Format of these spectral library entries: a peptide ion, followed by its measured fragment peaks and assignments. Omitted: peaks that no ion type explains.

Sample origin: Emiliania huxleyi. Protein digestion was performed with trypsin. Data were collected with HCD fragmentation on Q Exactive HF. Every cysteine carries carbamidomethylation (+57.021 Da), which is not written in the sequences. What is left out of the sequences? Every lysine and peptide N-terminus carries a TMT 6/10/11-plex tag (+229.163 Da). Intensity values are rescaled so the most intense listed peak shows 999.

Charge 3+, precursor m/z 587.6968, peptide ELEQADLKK
102.055 35 immonium E
230.170 999 cleaved tag
331.218 111 a1
359.213 232 b1
376.276 398 y1
423.813 376 y3^2
472.297 104 b2
572.361 61 y6-NH3^2
601.340 115 b3
701.938 38 y8^2
729.400 44 b4
915.462 136 b6
Match probability: 99%

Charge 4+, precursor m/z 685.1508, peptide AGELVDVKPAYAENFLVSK
120.081 999 immonium F
136.076 234 immonium Y
141.102 65 int. PA-CO
169.097 105 int. PA
201.087 54 int. AE
207.113 53 int. AY-CO
230.171 949 cleaved tag
235.108 51 int. AY
273.213 47 a1
301.207 70 b1
332.161 81 int. PAY
376.276 698 y1
457.332 38 int. VK
463.308 938 y2
487.272 154 b3
532.241 32 int. PAYAE
562.377 520 y3
572.361 53 a4
600.356 169 b4
635.893 582 b8^2
675.461 105 y4
699.424 66 b5
719.939 40 b10^2
801.469 46 b11^2
814.451 145 b6
958.533 94 b14^2
Match probability: 99%

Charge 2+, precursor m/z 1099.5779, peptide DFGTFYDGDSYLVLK
120.081 221 immonium F
136.076 270 immonium Y
223.108 39 int. SY-CO
230.171 999 cleaved tag
251.103 30 int. SY
345.198 903 b1
364.188 47 int. SYL
376.276 818 y1
464.271 244 a2
489.360 563 y2
492.267 150 b2
549.288 211 b3
588.430 263 y3
622.340 156 a4
632.326 94 b4-H2O
650.337 174 b4
701.512 95 y4
769.410 118 a5
797.405 108 b5
864.574 33 y5
951.612 51 y6
960.466 79 b6
1075.497 150 b7
1123.659 40 y8
Match probability: 99%

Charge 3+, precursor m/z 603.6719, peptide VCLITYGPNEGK
136.076 469 immonium Y
155.082 54 int. GP
184.108 38 int. PN-CO
212.103 170 int. PN
230.170 999 cleaved tag
237.124 81 int. TY-CO
265.118 30 int. TY
269.125 28 int. GPN
301.244 61 a1
329.239 133 b1
341.146 39 int. PNE
376.276 700 y1
378.708 32 y5-NH3^2
387.222 35 y5^2
433.297 612 y2
461.275 39 a2
489.270 354 b2
544.330 87 y3-H2O
562.340 217 y3
574.359 128 a3
659.356 72 y4-NH3
676.383 102 y4
715.438 114 b4
773.431 31 y5
798.474 88 b5-H2O
816.486 50 b5
Match probability: 99%